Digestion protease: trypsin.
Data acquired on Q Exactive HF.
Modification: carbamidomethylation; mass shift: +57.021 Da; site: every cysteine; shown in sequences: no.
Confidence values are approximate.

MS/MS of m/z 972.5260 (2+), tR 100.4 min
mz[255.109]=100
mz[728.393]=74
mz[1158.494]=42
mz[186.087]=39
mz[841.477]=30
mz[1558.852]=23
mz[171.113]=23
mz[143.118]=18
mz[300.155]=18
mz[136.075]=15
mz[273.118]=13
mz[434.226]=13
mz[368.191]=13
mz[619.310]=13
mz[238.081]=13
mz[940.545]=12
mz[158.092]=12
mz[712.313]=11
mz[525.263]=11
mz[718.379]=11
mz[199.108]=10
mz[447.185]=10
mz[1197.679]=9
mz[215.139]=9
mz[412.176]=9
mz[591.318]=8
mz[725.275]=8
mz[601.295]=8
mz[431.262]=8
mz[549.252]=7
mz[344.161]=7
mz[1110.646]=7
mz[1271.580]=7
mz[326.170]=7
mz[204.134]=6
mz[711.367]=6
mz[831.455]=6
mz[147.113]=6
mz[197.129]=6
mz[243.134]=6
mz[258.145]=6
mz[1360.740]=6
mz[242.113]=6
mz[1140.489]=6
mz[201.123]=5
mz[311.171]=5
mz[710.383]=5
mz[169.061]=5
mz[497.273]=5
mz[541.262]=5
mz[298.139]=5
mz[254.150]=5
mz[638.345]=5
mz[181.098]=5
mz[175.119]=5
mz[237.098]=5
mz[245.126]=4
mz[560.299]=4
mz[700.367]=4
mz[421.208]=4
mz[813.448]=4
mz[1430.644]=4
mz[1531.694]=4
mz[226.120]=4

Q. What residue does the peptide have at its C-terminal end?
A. K, that is, lysine.

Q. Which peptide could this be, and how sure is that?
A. NASIPTYSGLVLPAENLGK
Match confidence: 0.99

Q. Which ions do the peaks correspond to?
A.
147.11 → y1 +K
204.13 → y2 +G
431.26 → y4 +NL
560.30 → y5 +E
728.39 → y7 +PA
841.48 → y8 +L
940.55 → y9 +V
1110.65 → y11 +GL
1197.68 → y12 +S
1360.74 → y13 +Y
1558.85 → y15 +PT
186.09 → b2 +NA
273.12 → b3 +S
710.38 → y7-H2O
711.37 → y7-NH3
169.06 → b2-NH3
255.11 → b3-H2O
368.19 → b4-H2O
158.09 → a2
245.13 → a3
143.12 → internal-GL-CO
171.11 → internal-GL
181.10 → internal-PT-H2O
199.11 → internal-PT
201.12 → internal-SI
258.15 → internal-SGL
298.14 → internal-PAE
421.21 → internal-YSGL
525.26 → internal-PAENL
619.31 → internal-PTYSGL
136.08 → imm Y

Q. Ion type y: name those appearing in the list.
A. y1, y2, y4, y5, y7, y8, y9, y11, y12, y13 and y15.